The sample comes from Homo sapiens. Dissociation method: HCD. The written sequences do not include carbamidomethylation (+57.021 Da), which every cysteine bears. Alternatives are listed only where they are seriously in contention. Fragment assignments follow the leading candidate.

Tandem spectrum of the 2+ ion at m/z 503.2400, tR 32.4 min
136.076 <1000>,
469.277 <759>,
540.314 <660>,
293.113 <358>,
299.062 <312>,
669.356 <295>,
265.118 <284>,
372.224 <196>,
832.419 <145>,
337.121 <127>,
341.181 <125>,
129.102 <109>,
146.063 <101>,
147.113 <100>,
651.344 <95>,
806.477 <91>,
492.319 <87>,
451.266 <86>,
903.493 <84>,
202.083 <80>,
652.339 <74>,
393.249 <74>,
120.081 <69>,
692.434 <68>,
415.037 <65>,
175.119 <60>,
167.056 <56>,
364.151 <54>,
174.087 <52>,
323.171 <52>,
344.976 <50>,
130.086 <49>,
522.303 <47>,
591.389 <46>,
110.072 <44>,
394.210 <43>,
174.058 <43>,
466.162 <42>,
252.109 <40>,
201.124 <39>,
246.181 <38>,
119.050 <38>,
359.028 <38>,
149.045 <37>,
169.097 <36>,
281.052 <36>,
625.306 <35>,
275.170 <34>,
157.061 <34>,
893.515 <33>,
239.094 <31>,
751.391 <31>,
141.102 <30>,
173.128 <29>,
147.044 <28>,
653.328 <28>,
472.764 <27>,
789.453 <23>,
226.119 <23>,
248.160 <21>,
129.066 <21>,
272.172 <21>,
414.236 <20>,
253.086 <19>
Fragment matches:
147.11 → y1 +K
275.17 → y3 +GA
372.22 → y4 +P
469.28 → y5 +P
540.31 → y6 +A
669.36 → y7 +E
832.42 → y8 +Y
174.06 → b1 +(+42.01)-M
337.12 → b2 +Y
466.16 → b3 +E
129.10 → y1-H2O
130.09 → y1-NH3
201.12 → y2-NH3
651.34 → y7-H2O
146.06 → a1
129.07 → int. GA
141.10 → int. AP-CO
169.10 → int. AP
226.12 → int. PGA
265.12 → int. YE-CO
293.11 → int. YE
323.17 → int. APPG
364.15 → int. YEA
136.08 → imm Y
Assignment: (+42.01)-MYEAPPGAK
ID confidence: high, 99%
Mods: acetylation on the N-terminus; Molecular formula: C45H68N10O14S; Calculated mass: 1004.4637 Da; Matched intensity: 68%; Organism: Homo sapiens; Neutral mass: 1004.465 Da; Residues the ladder does not order: G7-A8